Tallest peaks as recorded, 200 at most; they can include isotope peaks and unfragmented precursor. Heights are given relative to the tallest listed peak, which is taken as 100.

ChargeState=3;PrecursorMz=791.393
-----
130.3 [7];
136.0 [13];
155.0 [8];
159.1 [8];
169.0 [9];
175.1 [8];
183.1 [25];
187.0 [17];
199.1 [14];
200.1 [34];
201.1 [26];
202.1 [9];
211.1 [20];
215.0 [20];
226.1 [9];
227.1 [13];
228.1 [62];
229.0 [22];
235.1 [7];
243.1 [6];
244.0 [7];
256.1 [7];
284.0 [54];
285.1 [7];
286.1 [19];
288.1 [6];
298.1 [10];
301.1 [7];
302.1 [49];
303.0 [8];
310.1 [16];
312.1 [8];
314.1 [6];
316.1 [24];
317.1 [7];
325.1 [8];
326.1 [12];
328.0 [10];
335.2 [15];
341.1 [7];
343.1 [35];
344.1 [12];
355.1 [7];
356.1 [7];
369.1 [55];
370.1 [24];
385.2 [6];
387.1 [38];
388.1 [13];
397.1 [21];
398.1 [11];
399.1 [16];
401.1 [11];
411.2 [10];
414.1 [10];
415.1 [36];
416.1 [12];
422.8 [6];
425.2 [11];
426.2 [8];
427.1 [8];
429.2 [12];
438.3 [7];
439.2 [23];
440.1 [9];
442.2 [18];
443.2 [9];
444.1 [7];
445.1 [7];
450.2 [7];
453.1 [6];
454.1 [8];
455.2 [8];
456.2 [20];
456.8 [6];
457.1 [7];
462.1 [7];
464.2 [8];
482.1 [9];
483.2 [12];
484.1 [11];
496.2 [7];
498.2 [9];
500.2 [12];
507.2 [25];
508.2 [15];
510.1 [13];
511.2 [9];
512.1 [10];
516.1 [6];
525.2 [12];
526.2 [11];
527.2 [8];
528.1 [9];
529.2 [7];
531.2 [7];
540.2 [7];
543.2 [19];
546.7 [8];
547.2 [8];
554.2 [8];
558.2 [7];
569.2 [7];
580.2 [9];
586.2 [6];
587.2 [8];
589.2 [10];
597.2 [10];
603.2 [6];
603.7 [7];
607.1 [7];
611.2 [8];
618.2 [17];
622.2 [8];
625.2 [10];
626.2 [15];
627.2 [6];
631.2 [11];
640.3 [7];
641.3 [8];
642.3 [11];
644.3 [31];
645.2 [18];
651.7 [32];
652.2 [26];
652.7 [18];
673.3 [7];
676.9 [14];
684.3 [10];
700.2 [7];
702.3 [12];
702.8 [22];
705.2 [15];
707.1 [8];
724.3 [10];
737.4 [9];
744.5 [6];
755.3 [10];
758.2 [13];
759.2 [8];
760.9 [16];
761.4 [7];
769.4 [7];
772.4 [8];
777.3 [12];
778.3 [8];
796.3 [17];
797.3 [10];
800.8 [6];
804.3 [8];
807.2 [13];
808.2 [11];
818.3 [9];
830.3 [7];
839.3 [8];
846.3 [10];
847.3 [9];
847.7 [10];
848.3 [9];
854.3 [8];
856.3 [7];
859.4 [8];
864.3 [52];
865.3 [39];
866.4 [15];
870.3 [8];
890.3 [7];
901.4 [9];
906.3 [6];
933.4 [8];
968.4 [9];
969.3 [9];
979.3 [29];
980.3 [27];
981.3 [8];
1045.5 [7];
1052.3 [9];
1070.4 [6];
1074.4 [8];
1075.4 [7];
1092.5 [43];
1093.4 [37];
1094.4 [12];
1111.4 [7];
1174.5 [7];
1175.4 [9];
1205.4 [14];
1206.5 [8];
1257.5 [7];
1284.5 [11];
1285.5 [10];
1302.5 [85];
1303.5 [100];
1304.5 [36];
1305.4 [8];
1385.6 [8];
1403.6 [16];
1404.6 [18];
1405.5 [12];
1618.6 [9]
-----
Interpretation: EGDIINIDVTPILDGYHGDTSK
P(correct): 99%
Not ruled out: n/a
Mods: none | Theoretical neutral mass: 2371.1543 Da | Intensity explained: 28% | Backbone bonds with an ion: 17 of 21 | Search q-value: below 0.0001 | Protein match: Methionine aminopeptidase (map, Q119F6) | Position in protein: 92-113 | Measured neutral mass: 2371.157 Da
What each peak is:
136.0 Imm-Y
159.1 a_2
169.0 b_2-H2O
187.0 b_2
284.0 b_3-H2O
302.1 b_3
335.2 y_3
387.1 a_4
397.1 b_4-H2O
415.1 b_4
416.1 b_4 M+1
450.2 y_4
500.2 a_5
507.2 y_5
528.1 b_5
603.2 y_11++
625.2 b_6-NH3
642.3 b_6
644.3 y_6
651.7 y_12++
702.8 y_13++
737.4 b_7-H2O
807.2 y_7
846.3 y_8-H2O
864.3 y_8
870.3 b_8
933.4 b_17++
979.3 y_9
1074.4 y_10-H2O
1092.5 y_10
1093.4 y_10 M+1
1205.4 y_11
1206.5 y_11 M+1
1302.5 y_12
1385.6 y_13-H2O
1403.6 y_13

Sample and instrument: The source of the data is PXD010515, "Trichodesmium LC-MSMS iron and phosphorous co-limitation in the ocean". Derived from Trichodesmium erythraeum IMS101. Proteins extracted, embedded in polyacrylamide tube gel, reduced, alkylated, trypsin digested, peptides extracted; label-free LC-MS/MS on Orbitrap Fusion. The protease here was trypsin. Spectrometer: Orbitrap Fusion. The fragment scans are low resolution (about ±0.5 m/z).